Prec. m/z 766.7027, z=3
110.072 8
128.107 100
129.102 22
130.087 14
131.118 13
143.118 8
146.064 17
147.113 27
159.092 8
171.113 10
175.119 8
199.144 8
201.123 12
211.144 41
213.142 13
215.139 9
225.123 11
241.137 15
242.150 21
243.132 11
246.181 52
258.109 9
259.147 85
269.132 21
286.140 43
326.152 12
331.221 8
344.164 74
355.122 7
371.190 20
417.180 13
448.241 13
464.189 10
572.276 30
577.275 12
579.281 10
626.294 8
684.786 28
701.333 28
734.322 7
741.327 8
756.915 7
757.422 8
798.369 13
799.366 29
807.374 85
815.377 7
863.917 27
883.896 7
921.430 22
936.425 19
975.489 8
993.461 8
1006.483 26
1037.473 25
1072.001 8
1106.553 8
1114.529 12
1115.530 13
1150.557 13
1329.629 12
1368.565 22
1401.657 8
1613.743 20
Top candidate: [Delta:H(2)C(2)]-IM[Oxidation]GLDLPDGGHLTHGYMSDVK
Estimated probability: 0.90
PTMs: an acetaldehyde adduct on the N-terminus and oxidation on M2
Calculated mass: 2297.0820 Da
Share of listed intensity explained: 64%
Backbone bonds with an ion: 14 of 20
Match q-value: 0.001
Taxon: Homo sapiens
Neutral mass: 2297.086 Da
Interpreted peaks:
  110.072 imm H
  129.102 y(1)-18
  130.087 y(1)-17
  143.118 internal GL-28
  147.113 y(1)
  171.113 internal GL
  211.144 internal LP
  215.139 internal LT
  246.181 y(2)
  259.147 a(2)
  269.132 b(2)-18
  286.140 internal GLD
  326.152 b(3)-18
  344.164 b(3)
  448.241 y(4)
  464.189 internal PDGGH
  572.276 b(5)
  577.275 internal PDGGHL
  579.281 y(5)
  701.333 y(13)^2+
  798.369 y(15)-18^2+
  799.366 y(7)
  807.374 y(15)^2+
  863.917 y(16)^2+
  921.430 y(17)^2+
  936.425 y(8)
  1006.483 y(19)^2+
  1037.473 y(9)
  1150.557 y(10)
  1401.657 y(13)
  1613.743 y(15)

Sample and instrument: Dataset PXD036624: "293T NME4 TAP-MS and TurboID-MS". The sample comes from Homo sapiens. Recorded for this sample: strain: HEK293T; material: cells; treatment: bait: NME4. The enzyme used for digestion was trypsin. The mass spectrometer used was Q Exactive HF, with HCD as the fragmentation method.